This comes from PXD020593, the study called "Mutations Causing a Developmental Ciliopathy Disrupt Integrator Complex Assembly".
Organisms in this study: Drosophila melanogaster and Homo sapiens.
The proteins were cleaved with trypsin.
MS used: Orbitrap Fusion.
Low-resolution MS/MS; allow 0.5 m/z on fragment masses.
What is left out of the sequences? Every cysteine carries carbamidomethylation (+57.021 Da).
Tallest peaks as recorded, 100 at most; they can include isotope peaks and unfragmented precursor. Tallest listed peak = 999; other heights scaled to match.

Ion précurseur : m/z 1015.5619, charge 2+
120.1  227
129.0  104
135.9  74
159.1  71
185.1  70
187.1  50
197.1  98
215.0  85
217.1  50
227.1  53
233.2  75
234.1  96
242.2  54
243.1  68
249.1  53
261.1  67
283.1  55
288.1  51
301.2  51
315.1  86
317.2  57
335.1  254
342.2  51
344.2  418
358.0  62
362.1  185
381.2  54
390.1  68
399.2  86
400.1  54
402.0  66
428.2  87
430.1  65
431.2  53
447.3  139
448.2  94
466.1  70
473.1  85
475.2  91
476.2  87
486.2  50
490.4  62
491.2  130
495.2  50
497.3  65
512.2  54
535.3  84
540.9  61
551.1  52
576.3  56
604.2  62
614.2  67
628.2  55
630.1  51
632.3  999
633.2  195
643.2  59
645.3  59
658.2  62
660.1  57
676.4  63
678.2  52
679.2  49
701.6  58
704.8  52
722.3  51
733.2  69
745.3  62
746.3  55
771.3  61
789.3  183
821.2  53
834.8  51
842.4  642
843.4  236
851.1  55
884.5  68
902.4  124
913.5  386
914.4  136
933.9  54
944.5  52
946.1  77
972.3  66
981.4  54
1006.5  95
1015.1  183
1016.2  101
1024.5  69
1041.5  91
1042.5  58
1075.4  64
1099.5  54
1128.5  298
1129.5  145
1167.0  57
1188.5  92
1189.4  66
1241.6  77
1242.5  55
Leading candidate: ITFLEGQLSQAPLPSITSK
Assignment confidence: secure
Alternative assignments: -
Modified residues: none | Formula: C92H152N22O29 | Precursor mass error: -0.2 ppm | Bonds covered: 15 of 18 | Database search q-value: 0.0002 | Precursor neutral mass: 2029.109 Da | Residues whose order the peaks leave open: I1-T2, G6-Q7, S18-K19
Explained peaks:
- 120.1: imm(F)
- 129.0: y1-H2O
- 187.1: a2
- 197.1: b2-H2O
- 215.0: b2
- 217.1: y2-NH3
- 234.1: y2
- 335.1: y3
- 344.2: b3-H2O
- 362.1: b3
- 447.3: a4
- 448.2: y4
- 475.2: b4
- 535.3: y5
- 576.3: a5
- 604.2: b5
- 632.3: y6
- 643.2: b6-H2O
- 745.3: y7
- 771.3: b7-H2O
- 789.3: b7
- 842.4: y8
- 843.4: y8 iso1
- 884.5: b8-H2O
- 902.4: b8
- 913.5: y9
- 914.4: y9 iso1
- 972.3: b9-NH3
- 1006.5: precursor-H2O++
- 1024.5: y10-NH3
- 1041.5: y10
- 1042.5: y10 iso1
- 1099.5: b10-H2O
- 1128.5: y11
- 1129.5: y11 iso1
- 1188.5: b11
- 1189.4: b11 iso1
- 1241.6: y12
- 1242.5: y12 iso1